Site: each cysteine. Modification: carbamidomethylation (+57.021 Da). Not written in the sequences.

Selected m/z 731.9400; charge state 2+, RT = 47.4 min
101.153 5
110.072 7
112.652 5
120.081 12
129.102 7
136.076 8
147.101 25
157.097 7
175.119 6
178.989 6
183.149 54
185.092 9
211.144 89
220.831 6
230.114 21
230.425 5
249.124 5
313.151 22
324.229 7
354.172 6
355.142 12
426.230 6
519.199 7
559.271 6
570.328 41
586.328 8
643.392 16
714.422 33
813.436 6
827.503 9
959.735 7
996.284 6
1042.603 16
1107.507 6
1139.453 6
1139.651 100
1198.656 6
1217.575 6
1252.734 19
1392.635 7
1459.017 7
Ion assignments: y1 175.119; y7 643.392; y8 714.422; y9 827.503; y12 1042.603; y13 1139.651; y13 2+ 570.328; y14 1252.734; b2 211.144; b3 324.229; a2 183.149; internal GV-CO 129.102; internal GV 157.097; internal PS 185.092; internal PSGA 313.151
Peptide: LPLPSGALAAGGVALR
Conf.: 90%
PTMs: none | Precursor mass error: -0.9 ppm | Explained intensity: 68% | Bond coverage: 7 of 15 | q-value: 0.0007 | Protein: Os01g0937100 protein (Os01g0937100, Q8S1V0) | Location: 261-276 | Taxon: Oryza sativa | Measured neutral mass: 1461.865 Da | Order not fixed by the main ion series: L1-P2, S5-A7, A10-L15

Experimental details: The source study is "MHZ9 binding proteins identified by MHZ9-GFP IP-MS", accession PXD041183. The sample was taken from Oryza sativa. The study identifies proteins that bind the rice protein MHZ9 by immunoprecipitation and mass spectrometry. Ethylene-treated etiolated seedlings expressing GFP-MHZ9 were to be compared with wild-type seedlings as negative control. Recorded for this sample: material: etiolated seedlings; treatment: ethylene; dose: 10 μL/L; time: 8 h ethylene, 2-day-old seedlings; extract: GFP-Trap immunoprecipitation. Peptides were produced with trypsin as the protease. Spectrometer: Q Exactive.